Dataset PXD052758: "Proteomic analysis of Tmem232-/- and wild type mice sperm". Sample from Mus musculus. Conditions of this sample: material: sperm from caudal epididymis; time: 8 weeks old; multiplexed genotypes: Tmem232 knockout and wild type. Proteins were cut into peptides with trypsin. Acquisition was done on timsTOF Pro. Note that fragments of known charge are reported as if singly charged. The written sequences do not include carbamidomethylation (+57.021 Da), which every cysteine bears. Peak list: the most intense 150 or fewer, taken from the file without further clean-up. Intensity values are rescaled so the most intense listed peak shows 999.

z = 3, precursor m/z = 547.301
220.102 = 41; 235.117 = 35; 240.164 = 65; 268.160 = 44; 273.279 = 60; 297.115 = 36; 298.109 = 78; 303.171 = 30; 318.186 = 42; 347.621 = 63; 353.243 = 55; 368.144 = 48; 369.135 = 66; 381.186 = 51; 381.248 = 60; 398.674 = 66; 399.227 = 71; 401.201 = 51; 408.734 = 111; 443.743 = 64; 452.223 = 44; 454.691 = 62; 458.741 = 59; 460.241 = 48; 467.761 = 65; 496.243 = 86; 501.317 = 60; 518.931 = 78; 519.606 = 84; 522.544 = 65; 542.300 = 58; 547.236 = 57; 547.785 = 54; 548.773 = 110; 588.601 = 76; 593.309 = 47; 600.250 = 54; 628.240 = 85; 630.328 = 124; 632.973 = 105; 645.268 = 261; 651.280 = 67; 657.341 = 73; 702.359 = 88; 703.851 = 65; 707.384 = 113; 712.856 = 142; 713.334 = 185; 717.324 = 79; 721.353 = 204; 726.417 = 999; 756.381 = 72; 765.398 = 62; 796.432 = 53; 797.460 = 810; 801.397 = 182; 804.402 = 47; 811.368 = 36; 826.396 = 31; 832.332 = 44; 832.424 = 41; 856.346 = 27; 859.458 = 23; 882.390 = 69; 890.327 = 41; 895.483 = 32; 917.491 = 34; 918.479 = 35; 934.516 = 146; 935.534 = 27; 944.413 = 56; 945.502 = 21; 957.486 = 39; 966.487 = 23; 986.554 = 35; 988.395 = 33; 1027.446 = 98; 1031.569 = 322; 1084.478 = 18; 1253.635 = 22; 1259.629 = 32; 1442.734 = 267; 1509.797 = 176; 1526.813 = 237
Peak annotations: 501.317 y4, 726.417 y6, 797.460 y7, 399.227 y7²⁺, 934.516 y8, 467.761 y8²⁺, 1031.569 y9, 630.328 y11²⁺, 1526.813 y14, 381.248 b4, 1253.635 b12, 917.491 y8-NH3, 657.341 y12-NH3²⁺, 1509.797 y14-NH3, 235.117 internal-PH
Call: ILT[Dehydrated]ANNPHAPQNIVR
ID confidence: probable, 85%
Lower-ranked matches: none found
PTMs: dehydration on T3 | Explained intensity: 40% | Bond coverage: 8 of 14 | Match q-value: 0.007 | Protein match: Dynein axonemal intermediate chain 1 (Dnai1, Q8C0M8) | Protein positions: 62-76 | Order taken from the database: L2-A4, P10-Q11, I13-R15